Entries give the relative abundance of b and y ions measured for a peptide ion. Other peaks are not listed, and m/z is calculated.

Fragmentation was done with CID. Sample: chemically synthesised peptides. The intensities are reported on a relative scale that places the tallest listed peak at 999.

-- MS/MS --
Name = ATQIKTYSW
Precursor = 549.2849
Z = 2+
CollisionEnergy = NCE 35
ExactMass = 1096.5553
173.092 ... 70 <b2>
205.097 ... 333 <y1>
271.668 ... 1 <b5(2+)>
292.129 ... 447 <y2>
301.151 ... 230 <b3>
322.192 ... 1 <b6(2+)>
399.213 ... 4 <y6(2+)>
414.235 ... 449 <b4>
447.240 ... 26 <b8(2+)>
455.193 ... 346 <y3>
463.243 ... 999 <y7(2+)>
513.766 ... 159 <y8(2+)>
542.330 ... 33 <b5>
556.240 ... 29 <y4>
643.377 ... 86 <b6>
684.335 ... 674 <y5>
797.419 ... 616 <y6>
806.441 ... 420 <b7>
893.473 ... 647 <b8>
925.478 ... 313 <y7>
1026.526 ... 4 <y8>

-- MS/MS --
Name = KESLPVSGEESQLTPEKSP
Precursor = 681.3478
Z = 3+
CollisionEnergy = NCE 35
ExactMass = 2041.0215
203.103 ... 21 <y2>
258.145 ... 4 <b2>
278.160 ... 2 <b5(2+)>
279.150 ... 13 <y5(2+)>
329.674 ... 8 <y6(2+)>
331.198 ... 17 <y3>
345.177 ... 2 <b3>
371.211 ... 5 <b7(2+)>
386.216 ... 2 <y7(2+)>
450.245 ... 4 <y8(2+)>
458.261 ... 29 <b4>
460.240 ... 5 <y4>
464.243 ... 4 <b9(2+)>
528.764 ... 7 <b10(2+)>
555.314 ... 5 <b5>
557.293 ... 147 <y5>
558.283 ... 40 <y10(2+)>
572.280 ... 9 <b11(2+)>
622.804 ... 9 <y11(2+)>
636.309 ... 70 <b12(2+)>
651.315 ... 13 <y12(2+)>
654.382 ... 31 <b6>
658.341 ... 77 <y6>
692.851 ... 44 <b13(2+)>
694.831 ... 3 <y13(2+)>
741.414 ... 8 <b7>
743.375 ... 170 <b14(2+)>
744.365 ... 30 <y14(2+)>
771.425 ... 15 <y7>
792.891 ... 16 <y15(2+)>
798.436 ... 4 <b8>
849.433 ... 5 <y16(2+)>
856.423 ... 49 <b16(2+)>
892.949 ... 5 <y17(2+)>
899.483 ... 6 <y8>
920.470 ... 444 <b17(2+)>
927.478 ... 25 <b9>
957.471 ... 12 <y18(2+)>
963.986 ... 999 <b18(2+)>
986.515 ... 6 <y9>
1056.521 ... 7 <b10>
1115.558 ... 1 <y10>
1143.553 ... 4 <b11>
1244.600 ... 1 <y11>
1271.611 ... 4 <b12>
1301.622 ... 1 <y12>
1384.695 ... 4 <b13>
1485.743 ... 19 <b14>
1487.722 ... 3 <y14>
1582.796 ... 1 <b15>

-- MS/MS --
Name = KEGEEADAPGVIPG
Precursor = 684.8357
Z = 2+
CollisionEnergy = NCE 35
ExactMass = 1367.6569
258.145 ... 1 <b2>
286.176 ... 65 <y3>
315.166 ... 1 <b3>
380.161 ... 1 <b7(2+)>
385.245 ... 2 <y4>
442.266 ... 3 <y5>
444.209 ... 4 <b4>
464.206 ... 1 <b9(2+)>
539.319 ... 67 <y6>
542.251 ... 87 <b11(2+)>
573.251 ... 8 <b5>
598.793 ... 477 <b12(2+)>
610.356 ... 34 <y7>
644.289 ... 10 <b6>
647.320 ... 143 <b13(2+)>
725.383 ... 3 <y8>
759.316 ... 27 <b7>
796.420 ... 3 <y9>
830.353 ... 76 <b8>
925.463 ... 3 <y10>
927.405 ... 2 <b9>
984.427 ... 4 <b10>
1054.505 ... 1 <y11>
1083.495 ... 197 <b11>
1111.527 ... 1 <y12>
1196.579 ... 999 <b12>

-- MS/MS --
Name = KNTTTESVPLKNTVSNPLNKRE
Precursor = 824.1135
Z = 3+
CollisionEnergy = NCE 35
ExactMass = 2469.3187
243.145 ... 16 <b2>
304.162 ... 26 <y2>
330.195 ... 7 <y5(2+)>
338.169 ... 17 <b6(2+)>
344.193 ... 22 <b3>
378.722 ... 41 <y6(2+)>
431.219 ... 12 <b8(2+)>
432.257 ... 39 <y3>
445.241 ... 11 <b4>
479.259 ... 21 <y8(2+)>
536.288 ... 11 <b10(2+)>
546.288 ... 79 <b5>
546.299 ... 79 <y4>
579.317 ... 65 <y10(2+)>
600.335 ... 39 <b11(2+)>
636.339 ... 192 <y11(2+)>
657.357 ... 67 <b12(2+)>
659.383 ... 120 <y5>
675.331 ... 98 <b6>
700.386 ... 144 <y12(2+)>
707.880 ... 108 <b13(2+)>
756.436 ... 401 <y6>
757.415 ... 253 <b14(2+)>
762.363 ... 46 <b7>
800.931 ... 118 <b15(2+)>
805.455 ... 828 <y14(2+)>
854.989 ... 173 <y15(2+)>
857.952 ... 92 <b16(2+)>
861.431 ... 295 <b8>
870.479 ... 193 <y7>
898.505 ... 481 <y16(2+)>
906.479 ... 29 <b17(2+)>
957.511 ... 444 <y8>
958.484 ... 294 <b9>
963.021 ... 430 <b18(2+)>
963.026 ... 430 <y17(2+)>
1013.550 ... 692 <y18(2+)>
1056.580 ... 188 <y9>
1064.074 ... 568 <y19(2+)>
1071.568 ... 120 <b10>
1084.089 ... 24 <b20(2+)>
1114.598 ... 879 <y20(2+)>
1157.627 ... 127 <y10>
1171.619 ... 999 <y21(2+)>
1199.663 ... 28 <b11>
1271.670 ... 148 <y11>
1313.706 ... 1 <b12>
1399.765 ... 20 <y12>
1414.754 ... 3 <b13>
1512.849 ... 2 <y13>
1513.822 ... 9 <b14>
1600.854 ... 4 <b15>
1609.902 ... 69 <y14>
1708.970 ... 2 <y15>
1796.002 ... 1 <y16>

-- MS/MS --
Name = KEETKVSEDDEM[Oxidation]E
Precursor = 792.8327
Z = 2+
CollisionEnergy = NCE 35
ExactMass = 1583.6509
258.145 ... 33 <b2>
295.096 ... 29 <y2>
387.187 ... 105 <b3>
424.138 ... 6 <y3>
466.240 ... 11 <b8(2+)>
488.235 ... 999 <b4>
523.754 ... 6 <b9(2+)>
539.165 ... 44 <y4>
549.219 ... 44 <y9(2+)>
581.267 ... 56 <b10(2+)>
616.330 ... 27 <b5>
645.788 ... 446 <b11(2+)>
654.192 ... 402 <y5>
664.264 ... 107 <y11(2+)>
715.398 ... 35 <b6>
719.306 ... 489 <b12(2+)>
728.785 ... 16 <y12(2+)>
802.430 ... 14 <b7>
870.267 ... 21 <y7>
931.473 ... 23 <b8>
969.335 ... 10 <y8>
1046.500 ... 25 <b9>
1097.430 ... 743 <y9>
1161.527 ... 50 <b10>
1198.478 ... 14 <y10>
1290.570 ... 22 <b11>
1327.521 ... 267 <y11>
1437.605 ... 15 <b12>
1456.563 ... 16 <y12>

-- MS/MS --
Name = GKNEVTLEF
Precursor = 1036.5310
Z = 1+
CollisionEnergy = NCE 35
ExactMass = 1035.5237
295.129 ... 3 <y2>
300.167 ... 9 <b3>
408.213 ... 12 <y3>
429.209 ... 27 <b4>
509.261 ... 10 <y4>
528.278 ... 258 <b5>
608.329 ... 28 <y5>
629.325 ... 102 <b6>
737.372 ... 48 <y6>
742.409 ... 790 <b7>
851.415 ... 42 <y7>
871.452 ... 999 <b8>
979.509 ... 5 <y8>

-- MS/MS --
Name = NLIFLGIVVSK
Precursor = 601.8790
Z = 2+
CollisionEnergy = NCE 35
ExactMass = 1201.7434
228.134 ... 193 <b2>
234.145 ... 64 <y2>
273.186 ... 1 <y5(2+)>
333.213 ... 130 <y3>
341.218 ... 558 <b3>
358.239 ... 13 <y7(2+)>
432.282 ... 120 <y4>
488.287 ... 207 <b4>
488.315 ... 207 <y9(2+)>
544.858 ... 13 <y10(2+)>
545.366 ... 102 <y5>
602.387 ... 1 <y6>
658.392 ... 38 <b6>
715.471 ... 187 <y7>
771.476 ... 80 <b7>
862.540 ... 999 <y8>
870.545 ... 100 <b8>
969.613 ... 79 <b9>
975.624 ... 666 <y9>
1056.645 ... 33 <b10>
1088.708 ... 2 <y10>

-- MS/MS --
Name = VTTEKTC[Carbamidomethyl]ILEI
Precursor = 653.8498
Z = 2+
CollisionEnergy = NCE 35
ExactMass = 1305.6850
201.123 ... 28 <b2>
261.145 ... 102 <y2>
280.158 ... 2 <b5(2+)>
302.171 ... 3 <b3>
374.229 ... 106 <y3>
410.697 ... 7 <b7(2+)>
431.214 ... 44 <b4>
467.239 ... 29 <b8(2+)>
487.313 ... 25 <y4>
503.268 ... 40 <y8(2+)>
523.781 ... 131 <b9(2+)>
553.792 ... 126 <y9(2+)>
559.309 ... 91 <b5>
588.302 ... 999 <b10(2+)>
604.316 ... 35 <y10(2+)>
647.343 ... 1 <y5>
660.356 ... 32 <b6>
748.391 ... 45 <y6>
820.387 ... 52 <b7>
876.486 ... 68 <y7>
933.471 ... 323 <b8>
1005.529 ... 36 <y8>
1046.555 ... 498 <b9>
1106.576 ... 162 <y9>
1175.598 ... 74 <b10>
1207.624 ... 8 <y10>

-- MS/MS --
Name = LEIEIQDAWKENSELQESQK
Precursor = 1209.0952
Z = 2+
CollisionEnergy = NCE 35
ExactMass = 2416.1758
356.218 ... 33 <b3>
362.203 ... 155 <y3>
485.261 ... 148 <b4>
491.246 ... 131 <y4>
596.278 ... 17 <y10(2+)>
598.345 ... 182 <b5>
619.305 ... 147 <y5>
678.346 ... 25 <b11(2+)>
726.403 ... 85 <b6>
732.389 ... 332 <y6>
735.367 ... 13 <b12(2+)>
753.365 ... 40 <y12(2+)>
778.883 ... 10 <b13(2+)>
788.884 ... 47 <y13(2+)>
841.430 ... 160 <b7>
843.404 ... 108 <b14(2+)>
846.397 ... 62 <y14(2+)>
861.431 ... 102 <y7>
912.467 ... 103 <b8>
948.463 ... 334 <y8>
963.976 ... 66 <b16(2+)>
966.969 ... 85 <y16(2+)>
1028.497 ... 82 <b17(2+)>
1062.506 ... 391 <y9>
1072.013 ... 67 <b18(2+)>
1098.547 ... 235 <b9>
1136.042 ... 65 <b19(2+)>
1152.553 ... 58 <y19(2+)>
1191.549 ... 999 <y10>
1226.642 ... 33 <b10>
1319.644 ... 639 <y11>
1355.684 ... 222 <b11>
1469.727 ... 105 <b12>
1505.723 ... 349 <y12>
1556.759 ... 35 <b13>
1576.760 ... 334 <y13>
1685.802 ... 73 <b14>
1691.787 ... 154 <y14>
1798.886 ... 51 <b15>
1819.846 ... 73 <y15>
1926.944 ... 5 <b16>

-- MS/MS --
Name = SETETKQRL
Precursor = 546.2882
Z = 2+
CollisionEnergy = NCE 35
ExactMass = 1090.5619
217.082 ... 263 <b2>
288.203 ... 174 <y2>
318.130 ... 95 <b3>
323.206 ... 17 <y5(2+)>
387.727 ... 58 <y6(2+)>
402.690 ... 60 <b7(2+)>
416.262 ... 734 <y3>
438.251 ... 999 <y7(2+)>
447.172 ... 61 <b4>
480.741 ... 410 <b8(2+)>
502.772 ... 122 <y8(2+)>
645.404 ... 775 <y5>
676.315 ... 64 <b6>
774.447 ... 183 <y6>
804.373 ... 21 <b7>
875.495 ... 386 <y7>
1004.537 ... 12 <y8>

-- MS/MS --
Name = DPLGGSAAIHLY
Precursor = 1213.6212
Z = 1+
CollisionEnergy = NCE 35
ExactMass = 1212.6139
383.193 ... 1 <b4>
432.224 ... 45 <y3>
440.214 ... 4 <b5>
527.246 ... 8 <b6>
545.308 ... 22 <y4>
598.283 ... 13 <b7>
616.345 ... 23 <y5>
669.320 ... 103 <b8>
687.382 ... 17 <y6>
774.414 ... 11 <y7>
782.404 ... 179 <b9>
831.436 ... 20 <y8>
888.457 ... 124 <y9>
919.463 ... 272 <b10>
1001.541 ... 70 <y10>
1032.547 ... 575 <b11>
1098.594 ... 999 <y11>

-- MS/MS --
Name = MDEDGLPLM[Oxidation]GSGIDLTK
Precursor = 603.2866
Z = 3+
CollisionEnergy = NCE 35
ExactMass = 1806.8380
181.126 ... 2 <y3(2+)>
247.075 ... 64 <b2>
248.160 ... 39 <y2>
295.181 ... 10 <y5(2+)>
361.245 ... 84 <y3>
367.208 ... 26 <y7(2+)>
376.117 ... 71 <b3>
395.719 ... 45 <y8(2+)>
469.237 ... 134 <y9(2+)>
476.271 ... 86 <y4>
491.144 ... 84 <b4>
525.779 ... 42 <y10(2+)>
548.166 ... 73 <b5>
574.305 ... 999 <y11(2+)>
589.356 ... 209 <y5>
630.847 ... 36 <y12(2+)>
646.377 ... 240 <y6>
659.358 ... 99 <y13(2+)>
661.250 ... 734 <b6>
716.871 ... 66 <y14(2+)>
733.409 ... 116 <y7>
758.303 ... 85 <b7>
781.393 ... 201 <y15(2+)>
790.430 ... 494 <y8>
838.906 ... 180 <y16(2+)>
871.387 ... 134 <b8>
937.466 ... 108 <y9>
1018.422 ... 27 <b9>
1050.550 ... 21 <y10>
1075.443 ... 14 <b10>
1147.603 ... 18 <y11>
1219.497 ... 13 <b12>
1260.687 ... 1 <y12>

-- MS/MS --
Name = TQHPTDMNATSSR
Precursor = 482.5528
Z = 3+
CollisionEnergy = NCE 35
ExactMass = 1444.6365
175.095 ... 53 <y3(2+)>
175.119 ... 53 <y1>
184.090 ... 4 <b3(2+)>
225.619 ... 76 <y4(2+)>
230.114 ... 55 <b2>
261.138 ... 26 <y5(2+)>
262.151 ... 209 <y2>
283.140 ... 19 <b5(2+)>
318.159 ... 99 <y6(2+)>
340.654 ... 62 <b6(2+)>
349.183 ... 591 <y3>
367.172 ... 122 <b3>
383.679 ... 84 <y7(2+)>
406.174 ... 208 <b7(2+)>
441.193 ... 59 <y8(2+)>
450.231 ... 999 <y4>
463.195 ... 573 <b8(2+)>
464.225 ... 418 <b4>
498.714 ... 591 <b9(2+)>
521.268 ... 355 <y5>
540.243 ... 342 <y10(2+)>
549.238 ... 183 <b10(2+)>
565.273 ... 42 <b5>
592.754 ... 119 <b11(2+)>
608.772 ... 85 <y11(2+)>
635.311 ... 167 <y6>
636.270 ... 128 <b12(2+)>
672.802 ... 28 <y12(2+)>
680.300 ... 186 <b6>
766.351 ... 13 <y7>
811.340 ... 125 <b7>
881.378 ... 5 <y8>
925.383 ... 32 <b8>
982.426 ... 1 <y9>
996.420 ... 33 <b9>
1079.479 ... 1 <y10>
1184.500 ... 1 <b11>

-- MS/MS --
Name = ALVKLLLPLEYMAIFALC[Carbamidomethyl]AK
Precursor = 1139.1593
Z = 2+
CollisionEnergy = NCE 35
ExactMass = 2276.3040
378.181 ... 23 <y3>
412.292 ... 24 <b4>
491.265 ... 21 <y4>
525.376 ... 79 <b5>
562.302 ... 32 <y5>
594.301 ... 15 <y10(2+)>
627.397 ... 25 <b11(2+)>
638.460 ... 209 <b6>
709.370 ... 83 <y6>
715.365 ... 23 <y12(2+)>
728.436 ... 25 <b13(2+)>
751.544 ... 510 <b7>
820.433 ... 48 <y14(2+)>
822.454 ... 50 <y7>
848.597 ... 24 <b8>
858.512 ... 17 <b15(2+)>
876.975 ... 28 <y15(2+)>
893.491 ... 52 <y8>
933.517 ... 12 <y16(2+)>
950.573 ... 9 <b17(2+)>
961.681 ... 49 <b9>
1024.532 ... 50 <y9>
1030.588 ... 32 <b18(2+)>
1090.723 ... 56 <b10>
1103.641 ... 42 <y19(2+)>
1187.595 ... 83 <y10>
1253.787 ... 46 <b11>
1316.638 ... 36 <y11>
1384.827 ... 29 <b12>
1429.722 ... 29 <y12>
1455.864 ... 31 <b13>
1526.775 ... 999 <y13>
1568.948 ... 42 <b14>
1639.859 ... 230 <y14>
1716.017 ... 28 <b15>
1752.943 ... 104 <y15>
1787.054 ... 17 <b16>
1866.027 ... 39 <y16>
1900.138 ... 15 <b17>
1994.122 ... 5 <y17>